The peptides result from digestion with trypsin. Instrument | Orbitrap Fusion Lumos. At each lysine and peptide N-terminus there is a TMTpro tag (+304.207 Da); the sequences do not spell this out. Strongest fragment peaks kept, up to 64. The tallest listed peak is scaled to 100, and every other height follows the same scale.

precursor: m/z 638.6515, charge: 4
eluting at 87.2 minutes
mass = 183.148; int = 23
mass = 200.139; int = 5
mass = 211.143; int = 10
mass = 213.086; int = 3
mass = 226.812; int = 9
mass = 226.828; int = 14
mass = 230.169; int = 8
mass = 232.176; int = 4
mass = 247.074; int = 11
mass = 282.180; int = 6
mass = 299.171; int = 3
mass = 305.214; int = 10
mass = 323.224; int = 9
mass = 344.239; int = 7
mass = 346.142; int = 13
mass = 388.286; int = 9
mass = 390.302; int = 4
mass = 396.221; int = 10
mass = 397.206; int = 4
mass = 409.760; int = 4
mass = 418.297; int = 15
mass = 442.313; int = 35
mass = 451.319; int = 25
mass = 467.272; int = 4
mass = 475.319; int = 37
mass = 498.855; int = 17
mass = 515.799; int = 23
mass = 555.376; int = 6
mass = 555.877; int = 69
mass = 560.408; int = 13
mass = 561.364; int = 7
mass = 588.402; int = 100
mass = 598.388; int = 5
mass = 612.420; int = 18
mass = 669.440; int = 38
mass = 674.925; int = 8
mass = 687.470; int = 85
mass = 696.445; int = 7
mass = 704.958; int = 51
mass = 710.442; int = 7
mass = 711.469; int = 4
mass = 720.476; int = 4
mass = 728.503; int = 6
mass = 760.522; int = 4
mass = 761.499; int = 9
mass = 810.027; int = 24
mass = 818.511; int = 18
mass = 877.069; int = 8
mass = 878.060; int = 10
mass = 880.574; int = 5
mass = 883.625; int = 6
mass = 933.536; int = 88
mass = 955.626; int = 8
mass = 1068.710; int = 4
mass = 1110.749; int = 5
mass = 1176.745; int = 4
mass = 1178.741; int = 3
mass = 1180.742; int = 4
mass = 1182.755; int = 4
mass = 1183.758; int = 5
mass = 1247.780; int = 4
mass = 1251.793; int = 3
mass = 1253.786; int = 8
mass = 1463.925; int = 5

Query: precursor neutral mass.
Mass (neutral) 2550.577 Da, computed as (m/z − 1.00728) × 4.

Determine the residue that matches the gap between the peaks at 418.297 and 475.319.
Spacing 57.022 -> glycine (G), residue mass 57.021.

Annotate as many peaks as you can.
ion	m/z
y1 +K	451.319
y2 +K	883.625
y2^2+	442.313
y3^2+ +I	498.855
y4 +N	1110.749
y4^2+	555.877
y5^2+ +I	612.420
y6^2+ +N	669.440
y7^2+ +A	704.958
y8^2+ +I	761.499
y9^2+ +P	810.027
b1 +L	418.297
b2 +G	475.319
b3 +I	588.402
b4 +V	687.470
b5 +M	818.511
b6 +D	933.536
y7-NH3^2+	696.445
a1	390.302
a3	560.408
int(PI-CO)	183.148
int(PI)	211.143
int(DP)	213.086
int(MD)	247.074
int(PIA)	282.180
int(IAN)	299.171
int(VMD)	346.142
int(PIAN)	396.221
int(DPIA)	397.206
cleaved tag	305.214

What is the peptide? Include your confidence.
LGIVMDPIANINIKK (0.99)

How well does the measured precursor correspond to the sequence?
Error +0.6 ppm vs. calculated m/z 638.6511.

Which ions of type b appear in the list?
b1, b2, b3, b4, b5 and b6.

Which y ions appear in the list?
y1, y2, y3, y4, y5, y6, y7, y8 and y9.

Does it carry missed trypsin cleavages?
The number of missed sites is 1: after K14.